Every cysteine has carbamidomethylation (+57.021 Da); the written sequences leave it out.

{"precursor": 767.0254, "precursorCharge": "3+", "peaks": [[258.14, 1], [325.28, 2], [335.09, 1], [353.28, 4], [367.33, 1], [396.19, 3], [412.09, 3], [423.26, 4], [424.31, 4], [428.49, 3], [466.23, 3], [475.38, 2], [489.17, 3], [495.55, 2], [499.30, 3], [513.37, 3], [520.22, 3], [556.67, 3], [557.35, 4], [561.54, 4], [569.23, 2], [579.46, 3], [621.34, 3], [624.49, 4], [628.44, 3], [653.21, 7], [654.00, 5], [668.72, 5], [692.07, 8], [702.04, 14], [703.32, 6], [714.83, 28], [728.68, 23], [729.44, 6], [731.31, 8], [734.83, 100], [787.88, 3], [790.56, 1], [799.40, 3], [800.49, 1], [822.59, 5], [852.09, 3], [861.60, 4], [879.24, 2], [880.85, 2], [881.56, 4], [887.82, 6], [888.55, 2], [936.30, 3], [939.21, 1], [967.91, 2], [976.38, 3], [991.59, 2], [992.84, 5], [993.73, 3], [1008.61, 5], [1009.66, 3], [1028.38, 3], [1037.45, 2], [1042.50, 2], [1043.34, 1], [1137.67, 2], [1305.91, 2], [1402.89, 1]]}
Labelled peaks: y(4) = 428.49 | y(5) +A = 499.30 | y(6) +E = 628.44 | y(8) +GH = 822.59 | y(10) +GE = 1008.61 | y(11) +E = 1137.67 | y(14) +PPA = 1402.89 | y(14)^2 = 702.04 | b(3) +KAS[+79.9663] = 367.33 | b(4) +G = 424.31 | y(10)-NH3 = 991.59 | y(21)-H3PO4^3 = 692.07 | b(8)-H3PO4 = 799.40 | b(17)-H3PO4^2 = 852.09 | b(18)-H3PO4^2 = 887.82 | b(20)-H3PO4^2 = 992.84 | b(21)-H3PO4^2 = 1028.38 | parent-H3PO4^3 = 734.83 | b(8)-H3PO4 iso1 = 800.49 | y(10) iso1 = 1009.66
Best match: KAS[+79.9663]GDKETPPAEGEGHEAPIAK
Certainty: medium
Alternatives: KASGDKET[+79.9663]PPAEGEGHEAPIAK, very low
The fragments leave the site open.
Protein: SH3 and PX domain-containing protein 2A (SH3PXD2A, Q5TCZ1)
Position in protein: 354-375
Protein's organism: Homo sapiens

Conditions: The sample comes from Homo sapiens. Sample details: strain: MDA-MB-231; material: cells; extract: avidin pulldown of biotinylated proteins. The digesting enzyme was trypsin. Spectra were acquired on LTQ Orbitrap Velos. Fragment m/z values are accurate only to about 0.5.